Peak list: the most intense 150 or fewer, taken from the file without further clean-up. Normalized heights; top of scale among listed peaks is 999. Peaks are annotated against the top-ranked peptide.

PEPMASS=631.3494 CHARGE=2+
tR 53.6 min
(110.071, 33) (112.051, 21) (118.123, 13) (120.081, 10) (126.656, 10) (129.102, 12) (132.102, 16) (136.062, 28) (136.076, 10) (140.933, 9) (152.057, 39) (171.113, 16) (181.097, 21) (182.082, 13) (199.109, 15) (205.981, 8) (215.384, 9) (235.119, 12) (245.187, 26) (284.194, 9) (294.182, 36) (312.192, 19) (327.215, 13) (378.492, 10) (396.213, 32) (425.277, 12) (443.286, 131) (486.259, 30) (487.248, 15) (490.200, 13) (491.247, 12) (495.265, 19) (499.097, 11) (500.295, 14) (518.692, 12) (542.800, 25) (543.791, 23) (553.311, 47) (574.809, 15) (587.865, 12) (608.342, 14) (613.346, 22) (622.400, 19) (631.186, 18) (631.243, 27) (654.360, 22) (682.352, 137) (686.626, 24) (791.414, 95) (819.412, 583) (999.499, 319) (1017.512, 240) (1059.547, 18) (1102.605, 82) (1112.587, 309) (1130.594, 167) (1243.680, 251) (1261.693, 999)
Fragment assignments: [(132.102, "y1 +L"), (245.187, "y2 +L"), (443.286, "y4 +PT"), (327.215, "b3 +RVA"), (553.311, "b5 +PE"), (682.352, "b6 +E"), (819.412, "b7 +H"), (1017.512, "b9 +PT"), (1130.594, "b10 +L"), (425.277, "y4-H2O"), (999.499, "b9-H2O"), (1112.587, "b10-H2O"), (654.360, "a6"), (791.414, "a7"), (1102.605, "a10"), (1261.693, "precursor"), (171.113, "internal VA"), (181.097, "internal PT-H2O"), (199.109, "internal PT"), (235.119, "internal HP"), (294.182, "internal PTL-H2O"), (312.192, "internal PTL"), (110.071, "immonium H")]
Top hit: RVAPEEHPTLL - confident, 99%
Modified residues: none
Formula: C56H92N16O17
Theoretical neutral mass: 1260.6826 Da
Error: +1.3 ppm
Bond coverage: 6 of 10
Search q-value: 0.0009

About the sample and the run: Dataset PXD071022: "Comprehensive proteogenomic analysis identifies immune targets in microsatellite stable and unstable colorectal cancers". The material is from Homo sapiens. Experimental condition: material: primary tumor tissue (rectum); clinical group: rectum adenocarcinoma; extract: HLA class I peptides (W6/32 immunoprecipitation). The peptides were analyzed without enzymatic digestion. The mass spectrometer was Orbitrap Ascend.